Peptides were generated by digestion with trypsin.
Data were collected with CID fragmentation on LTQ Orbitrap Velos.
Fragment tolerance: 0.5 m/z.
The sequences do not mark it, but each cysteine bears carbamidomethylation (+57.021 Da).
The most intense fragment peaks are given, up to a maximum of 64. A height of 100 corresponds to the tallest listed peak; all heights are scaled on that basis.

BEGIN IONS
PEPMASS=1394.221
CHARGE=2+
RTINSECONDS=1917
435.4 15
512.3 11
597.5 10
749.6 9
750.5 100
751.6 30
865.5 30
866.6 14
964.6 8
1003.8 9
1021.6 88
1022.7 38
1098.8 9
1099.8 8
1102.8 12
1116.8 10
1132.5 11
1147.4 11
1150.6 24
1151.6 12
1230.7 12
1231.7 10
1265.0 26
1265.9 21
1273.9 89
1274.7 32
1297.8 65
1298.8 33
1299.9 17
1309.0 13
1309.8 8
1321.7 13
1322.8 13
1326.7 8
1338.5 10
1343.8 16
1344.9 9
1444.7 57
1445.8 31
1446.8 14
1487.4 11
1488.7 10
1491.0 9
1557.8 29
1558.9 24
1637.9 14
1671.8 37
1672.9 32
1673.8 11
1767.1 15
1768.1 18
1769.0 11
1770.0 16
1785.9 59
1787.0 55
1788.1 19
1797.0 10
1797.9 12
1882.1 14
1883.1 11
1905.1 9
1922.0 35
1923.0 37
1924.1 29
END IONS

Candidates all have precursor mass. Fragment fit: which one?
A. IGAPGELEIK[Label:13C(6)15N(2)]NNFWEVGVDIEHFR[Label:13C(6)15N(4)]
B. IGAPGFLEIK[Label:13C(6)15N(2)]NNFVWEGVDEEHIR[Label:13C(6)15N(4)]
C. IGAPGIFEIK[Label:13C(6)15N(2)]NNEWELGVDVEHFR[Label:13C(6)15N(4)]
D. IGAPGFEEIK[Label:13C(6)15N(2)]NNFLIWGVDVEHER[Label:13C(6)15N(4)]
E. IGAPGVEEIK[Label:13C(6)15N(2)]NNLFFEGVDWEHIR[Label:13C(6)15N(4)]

Choice E (IGAPGVEEIK[Label:13C(6)15N(2)]NNLFFEGVDWEHIR[Label:13C(6)15N(4)]). Counting the matched b and y ions gives 3 for A, 4 for B, 2 for C, 2 for D and 22 for E.

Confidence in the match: 99%
What each peak is: 435.4 is y3 | 750.5 is y5 | 865.5 is y6 | 964.6 is y7 | 1021.6 is y8 | 1150.6 is y9 | 1297.8 is y10 | 1444.7 is y11 | 1557.8 is y12 | 1671.8 is y13 | 1785.9 is y14 | 1922.0 is y15 | 1147.4 is y18++ | 1273.9 is y21++ | 1116.8 is b11 | 1230.7 is b12 | 1343.8 is b13 | 1491.0 is b14 | 1637.9 is b15 | 1767.1 is b16 | 1132.5 is y9-H2O | 1326.7 is b13-NH3 | 1905.1 is b18-H2O | 751.6 is y5 iso1 | 1022.7 is y8 iso1 | 1151.6 is y9 iso1 | 1231.7 is b12 iso1 | 1298.8 is y10 iso1 | 1344.9 is b13 iso1 | 1445.8 is y11 iso1 | 1558.9 is y12 iso1 | 1672.9 is y13 iso1 | 1787.0 is y14 iso1